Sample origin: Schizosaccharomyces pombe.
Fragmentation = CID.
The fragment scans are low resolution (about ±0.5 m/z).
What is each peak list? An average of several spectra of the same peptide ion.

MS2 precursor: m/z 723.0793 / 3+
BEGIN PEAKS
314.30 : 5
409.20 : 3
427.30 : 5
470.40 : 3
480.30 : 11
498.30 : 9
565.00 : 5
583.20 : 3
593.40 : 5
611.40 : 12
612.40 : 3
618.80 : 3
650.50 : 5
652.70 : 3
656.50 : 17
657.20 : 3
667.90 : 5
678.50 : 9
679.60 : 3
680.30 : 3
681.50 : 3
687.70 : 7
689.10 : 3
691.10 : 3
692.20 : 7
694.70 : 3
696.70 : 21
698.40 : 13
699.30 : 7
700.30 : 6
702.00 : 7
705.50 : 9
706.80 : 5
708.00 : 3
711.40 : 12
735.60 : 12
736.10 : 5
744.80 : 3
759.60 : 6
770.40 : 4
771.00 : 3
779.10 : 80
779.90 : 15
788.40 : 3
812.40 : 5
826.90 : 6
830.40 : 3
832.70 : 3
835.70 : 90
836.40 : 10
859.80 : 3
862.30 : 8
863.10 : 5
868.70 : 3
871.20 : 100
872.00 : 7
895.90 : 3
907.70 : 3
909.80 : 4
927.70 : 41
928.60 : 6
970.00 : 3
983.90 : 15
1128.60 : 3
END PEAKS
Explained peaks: y7 (830.40), y10 (1128.60), y10(2+) (565.00), y12(2+) (678.50), y13(2+) (735.60), y14(2+) (779.10), y15(2+) (835.70), y16(2+) (871.20), y17(2+) (927.70), y18(2+) (983.90), y18(3+) (656.50), b3 (314.30), b4 (427.30), b5 (498.30), b6 (611.40), b7 (698.40), b5-H2O (480.30), b6-H2O (593.40), b6 iso1 (612.40), b7 iso1 (699.30)
Shortlist:
1) SLLLAISNNIGQIAYLHAQK [99%]
Mods: none; Chemical formula: C98H163N27O28; Theoretical neutral mass: 2166.2161 Da; Backbone bonds with an ion: 9 of 19; Taxon: Schizosaccharomyces pombe; Stretches of unproven order: S1-L2, N9-I10, G11-I13, A14-K20